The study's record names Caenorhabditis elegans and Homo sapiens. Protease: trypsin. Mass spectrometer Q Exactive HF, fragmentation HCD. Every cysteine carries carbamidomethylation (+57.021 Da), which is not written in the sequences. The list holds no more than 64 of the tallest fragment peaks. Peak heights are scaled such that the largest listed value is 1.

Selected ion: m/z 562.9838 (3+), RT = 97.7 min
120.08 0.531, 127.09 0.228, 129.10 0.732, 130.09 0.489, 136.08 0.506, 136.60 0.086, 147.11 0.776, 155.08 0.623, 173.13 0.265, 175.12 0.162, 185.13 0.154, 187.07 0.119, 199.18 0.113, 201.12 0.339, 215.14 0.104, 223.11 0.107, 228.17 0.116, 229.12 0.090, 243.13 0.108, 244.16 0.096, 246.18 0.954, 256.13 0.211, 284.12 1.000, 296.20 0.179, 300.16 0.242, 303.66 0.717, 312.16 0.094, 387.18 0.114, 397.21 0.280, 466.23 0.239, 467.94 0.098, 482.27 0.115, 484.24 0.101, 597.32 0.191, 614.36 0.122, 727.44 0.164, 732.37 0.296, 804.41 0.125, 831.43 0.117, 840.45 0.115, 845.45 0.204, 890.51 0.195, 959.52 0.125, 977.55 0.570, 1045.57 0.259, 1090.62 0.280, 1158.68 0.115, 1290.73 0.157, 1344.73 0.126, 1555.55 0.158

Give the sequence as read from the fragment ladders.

At charge 3+, a precursor m/z of 562.9838 gives a neutral mass of 1685.930 Da.

Reading from the C-terminal end, the y series starts at water plus a proton (19.018):
y1 147.11: +128.09 = K
y2 246.18: +99.07 = V
y? 614.36: +368.18 = a gap that this step does not resolve
y? 727.44: +113.08 = L/I
y? 890.51: +163.07 = Y
y? 977.55: +87.04 = S
y? 1090.62: +113.07 = L/I
y? 1290.73: +200.11 = possibly L/I + S, or T + V (order not shown)
From the end of the y ladder to the whole peptide (MH+): 396.21 = a gap that this step does not resolve

The b series is read from the N-terminus and starts from a proton (1.007):
b2 155.08: +154.07 = possibly G + P (order not shown)
b3 284.12: +129.04 = E
b4 397.21: +113.09 = L/I
b5 484.24: +87.03 = S
b6 597.32: +113.08 = L/I

Result: <gap 154.07>ELSLLSYL<gap 368.18>VK, incomplete where a mass is shown. Each L may be isoleucine.

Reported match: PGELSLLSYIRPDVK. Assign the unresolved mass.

The gap of 154.07 is PG, calculated 154.074.
The gap of 368.18 is RPD, calculated 368.181.
Total: 1685.935 Da calculated, 1685.930 Da from the precursor.

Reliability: very high
Fragment assignments: 147.11 (y1), 246.18 (y2), 614.36 (y5), 727.44 (y6), 890.51 (y7), 977.55 (y8), 1090.62 (y9), 1290.73 (y11), 155.08 (b2), 284.12 (b3), 397.21 (b4), 484.24 (b5), 597.32 (b6), 129.10 (y1-H2O), 130.09 (y1-NH3), 228.17 (y2-H2O), 959.52 (y8-H2O), 466.23 (b5-H2O), 127.09 (a2), 256.13 (a3), 173.13 (int(LS-CO)), 187.07 (int(GE)), 201.12 (int(LS)), 215.14 (int(EL-CO)), 243.13 (int(EL)), 300.16 (int(GEL)), 387.18 (int(GELS)), 482.27 (int(IRPD)), 136.08 (Y immonium)